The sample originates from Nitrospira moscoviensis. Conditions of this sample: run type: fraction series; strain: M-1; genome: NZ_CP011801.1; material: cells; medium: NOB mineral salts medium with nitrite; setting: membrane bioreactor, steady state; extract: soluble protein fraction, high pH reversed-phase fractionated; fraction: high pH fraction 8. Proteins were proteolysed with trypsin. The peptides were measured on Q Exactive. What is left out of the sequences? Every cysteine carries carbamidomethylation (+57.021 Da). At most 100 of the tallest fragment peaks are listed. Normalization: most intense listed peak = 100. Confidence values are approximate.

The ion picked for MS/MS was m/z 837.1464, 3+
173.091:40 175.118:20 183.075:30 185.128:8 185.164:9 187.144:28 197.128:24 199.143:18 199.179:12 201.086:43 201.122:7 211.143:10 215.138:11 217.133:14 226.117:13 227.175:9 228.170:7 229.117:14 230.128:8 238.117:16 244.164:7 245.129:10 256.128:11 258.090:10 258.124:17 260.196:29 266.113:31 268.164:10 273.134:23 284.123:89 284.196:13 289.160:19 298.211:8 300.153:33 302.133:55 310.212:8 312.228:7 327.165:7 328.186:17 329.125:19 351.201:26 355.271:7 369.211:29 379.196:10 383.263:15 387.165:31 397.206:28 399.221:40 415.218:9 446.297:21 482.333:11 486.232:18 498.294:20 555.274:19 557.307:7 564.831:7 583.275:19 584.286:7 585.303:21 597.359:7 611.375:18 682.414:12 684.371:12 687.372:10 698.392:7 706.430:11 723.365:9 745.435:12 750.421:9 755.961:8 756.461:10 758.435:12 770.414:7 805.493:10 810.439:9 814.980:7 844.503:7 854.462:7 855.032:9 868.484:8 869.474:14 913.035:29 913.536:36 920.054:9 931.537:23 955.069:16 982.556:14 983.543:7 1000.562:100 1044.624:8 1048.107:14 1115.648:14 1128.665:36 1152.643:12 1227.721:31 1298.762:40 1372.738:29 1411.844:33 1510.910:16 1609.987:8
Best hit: EATLWAEVVVLAVKPQTLDSVLK
Conf.: high
Next best: none in contention
Modifications: none; Chemical formula: C116H193N27O34; Monoisotopic mass: 2508.4203 Da; Precursor mass error: -1.2 ppm; Neutral mass: 2508.417 Da
Annotation: {"173.091": "a_2", "183.075": "b_2-H2O", "185.128": "internal LA", "199.143": "internal VV", "201.086": "b_2", "201.122": "internal EV-CO", "215.138": "y_4-NH3^2+", "226.117": "internal PQ", "228.170": "internal VK", "229.117": "internal EV", "230.128": "internal WA-CO", "258.124": "internal WA", "260.196": "y_2", "284.123": "b_3-H2O", "284.196": "internal VLA", "298.211": "internal VVV", "300.153": "internal AEV", "302.133": "b_3", "312.228": "internal VVL", "327.165": "internal PQT", "328.186": "internal EVV", "383.263": "internal VVLA", "387.165": "internal WAE", "397.206": "b_4-H2O", "399.221": "internal AEVV", "415.218": "b_4", "446.297": "y_4", "486.232": "internal WAEV", "555.274": "internal PQTLD", "564.831": "y_10^2+", "706.430": "y_13^2+", "755.961": "y_14^2+", "756.461": "y_14^2+ M+1", "758.435": "y_7-NH3", "805.493": "y_15^2+", "855.032": "y_16^2+", "955.069": "y_18^2+", "982.556": "y_9-H2O", "983.543": "y_9-NH3", "1000.562": "y_9", "1048.107": "y_19^2+", "1128.665": "y_10", "1227.721": "y_11", "1298.762": "y_12", "1411.844": "y_13", "1510.910": "y_14", "1609.987": "y_15"}
Another precursor seems to contribute: NWPCAISVWLGLTR (2+), giving y_1 175.118, y_6 745.435, y_7 844.503, y_8 931.537, y_10 1115.648, y_12 1372.738